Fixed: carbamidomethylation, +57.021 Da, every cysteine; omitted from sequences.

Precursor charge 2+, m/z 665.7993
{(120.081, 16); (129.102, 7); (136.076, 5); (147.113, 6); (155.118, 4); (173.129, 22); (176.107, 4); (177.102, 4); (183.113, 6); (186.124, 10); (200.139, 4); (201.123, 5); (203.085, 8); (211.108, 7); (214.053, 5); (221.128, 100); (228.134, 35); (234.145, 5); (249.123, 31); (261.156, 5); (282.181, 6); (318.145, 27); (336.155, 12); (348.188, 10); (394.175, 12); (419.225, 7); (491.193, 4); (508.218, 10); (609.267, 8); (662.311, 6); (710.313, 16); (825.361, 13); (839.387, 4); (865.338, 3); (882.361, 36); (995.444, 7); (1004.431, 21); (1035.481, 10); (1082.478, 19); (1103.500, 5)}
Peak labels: Imm-F = 120.081, y1-H2O = 129.102, y1 = 147.113, internal-SI-CO = 173.129, internal-SI-H2O = 183.113, internal-SI = 201.123, a2 = 221.128, y2 = 234.145, b2 = 249.123, b3-H2O = 318.145, b3 = 336.155, y3 = 394.175, y4-NH3 = 491.193, y4 = 508.218, y5 = 609.267, y6 = 710.313, y8-NH3 = 865.338, y8 = 882.361, y9 = 995.444, y10 = 1082.478
Proposed peptides:
1) TFSIGDTTNCSK (0.99)
Mods: only the fixed ones
Elemental formula: C54H87N15O22S
Calculated monoisotopic mass: 1329.5871 Da
Error: -2.3 ppm
Share of listed intensity explained: 67%
Bonds covered: 9 of 11
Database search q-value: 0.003
Protein: E1 ubiquitin-activating enzyme (LOC118269427, A0A2H1X2R9)
Taxon: Spodoptera frugiperda
Measured neutral mass: 1329.584 Da

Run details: Species in the dataset: Spodoptera frugiperda and Trichoplusia ni. Enzymatic digestion was performed using trypsin. Fragment m/z values are singly charged equivalents where a charge could be assigned, and as recorded otherwise.